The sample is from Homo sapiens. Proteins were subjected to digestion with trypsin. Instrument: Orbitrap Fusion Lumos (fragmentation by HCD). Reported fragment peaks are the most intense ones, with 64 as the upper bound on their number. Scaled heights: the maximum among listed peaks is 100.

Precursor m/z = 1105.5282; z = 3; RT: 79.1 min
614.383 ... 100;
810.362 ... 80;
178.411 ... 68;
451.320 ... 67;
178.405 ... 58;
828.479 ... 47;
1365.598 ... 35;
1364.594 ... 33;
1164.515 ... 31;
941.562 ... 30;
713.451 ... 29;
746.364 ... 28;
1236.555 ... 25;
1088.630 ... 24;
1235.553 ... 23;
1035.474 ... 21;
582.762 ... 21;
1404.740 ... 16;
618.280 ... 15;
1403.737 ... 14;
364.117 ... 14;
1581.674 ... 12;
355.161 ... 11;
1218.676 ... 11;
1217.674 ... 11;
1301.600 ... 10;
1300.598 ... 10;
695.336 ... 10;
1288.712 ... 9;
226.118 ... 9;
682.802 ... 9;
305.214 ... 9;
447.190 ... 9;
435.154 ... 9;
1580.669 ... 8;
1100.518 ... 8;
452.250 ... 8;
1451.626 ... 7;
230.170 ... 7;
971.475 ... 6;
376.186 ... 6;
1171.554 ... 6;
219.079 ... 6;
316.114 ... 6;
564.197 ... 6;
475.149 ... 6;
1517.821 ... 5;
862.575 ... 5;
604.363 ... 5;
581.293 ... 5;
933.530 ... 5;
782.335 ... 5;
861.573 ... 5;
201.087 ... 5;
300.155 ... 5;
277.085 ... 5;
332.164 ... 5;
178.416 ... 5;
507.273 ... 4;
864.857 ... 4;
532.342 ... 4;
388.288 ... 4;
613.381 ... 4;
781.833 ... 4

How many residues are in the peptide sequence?
23 residues in total.

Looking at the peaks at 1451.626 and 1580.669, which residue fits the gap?
The gap is 129.043, which matches glutamate (E), residue mass 129.043.

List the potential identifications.
#1 (tmtpro)-M(ox)ENDPQEAESEM(ox)ALDAEFLDVYK(tmtpro), secure

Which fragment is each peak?
451.320  y1 +K(tmtpro)
614.383  y2 +Y
713.451  y3 +V
828.479  y4 +D
941.562  y5 +L
1088.630  y6 +F
1217.674  y7 +E
1288.712  y8 +A
1403.737  y9 +D
452.250  b1 +(tmtpro)-M(ox)
581.293  b2 +E
695.336  b3 +N
810.362  b4 +D
1035.474  b6 +PQ
1164.515  b7 +E
1235.553  b8 +A
1364.594  b9 +E
1451.626  b10 +S
1580.669  b11 +E
746.364  b4-CH4SO
971.475  b6-CH4SO
1100.518  b7-CH4SO
1171.554  b8-CH4SO
1300.598  b9-CH4SO
201.087  int. EA
219.079  int. M(ox)A
226.118  int. PQ
277.085  int. EM(ox)
300.155  int. ALD
316.114  int. DAE
332.164  int. M(ox)AL
355.161  int. PQE
364.117  int. SEM(ox)
376.186  int. FLD
435.154  int. SEM(ox)A
447.190  int. M(ox)ALD
305.214  intact tag
1218.676  y7 isotope
1236.555  b8 isotope
1301.600  b9-CH4SO isotope
1365.598  b9 isotope
1404.740  y9 isotope
1581.674  b11 isotope

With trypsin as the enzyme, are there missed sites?
Count: 0.

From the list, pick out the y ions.
y1, y2, y3, y4, y5, y6, y7, y8 and y9.